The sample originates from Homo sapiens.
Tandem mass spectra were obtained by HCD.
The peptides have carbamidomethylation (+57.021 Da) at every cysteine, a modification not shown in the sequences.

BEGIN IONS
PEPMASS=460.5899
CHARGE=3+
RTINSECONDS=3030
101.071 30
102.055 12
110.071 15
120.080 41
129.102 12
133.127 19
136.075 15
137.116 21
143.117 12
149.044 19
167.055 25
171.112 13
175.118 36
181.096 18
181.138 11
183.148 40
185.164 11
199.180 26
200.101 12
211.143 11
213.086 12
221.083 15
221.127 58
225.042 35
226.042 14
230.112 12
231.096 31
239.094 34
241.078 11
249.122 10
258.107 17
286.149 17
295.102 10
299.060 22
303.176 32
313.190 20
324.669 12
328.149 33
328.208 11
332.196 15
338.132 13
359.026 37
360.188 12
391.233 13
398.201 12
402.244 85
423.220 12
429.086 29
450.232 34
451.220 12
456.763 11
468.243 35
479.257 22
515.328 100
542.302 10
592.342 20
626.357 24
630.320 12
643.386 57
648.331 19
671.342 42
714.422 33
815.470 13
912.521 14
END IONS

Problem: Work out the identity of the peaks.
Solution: 175.118 y1 +R, 303.176 y2 +Q, 402.244 y3 +V, 515.328 y4 +L, 643.386 y5 +Q, 714.422 y6 +A, 815.470 y7 +T, 912.521 y8 +P, 456.763 y8^2, 626.357 y11^2 +EPI, 258.107 b2 +QE, 468.243 b4 +PI, 286.149 y2-17, 241.078 b2-17, 338.132 b3-17, 450.232 b4-18, 451.220 b4-17, 648.331 b6-18, 101.071 a1, 230.112 a2, 183.148 PI-28 internal, 200.101 AQ internal, 211.143 PI internal, 398.201 PTAQ internal, 102.055 imm. E

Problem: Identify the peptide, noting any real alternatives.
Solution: QEPIPTAQLVQR - 0.99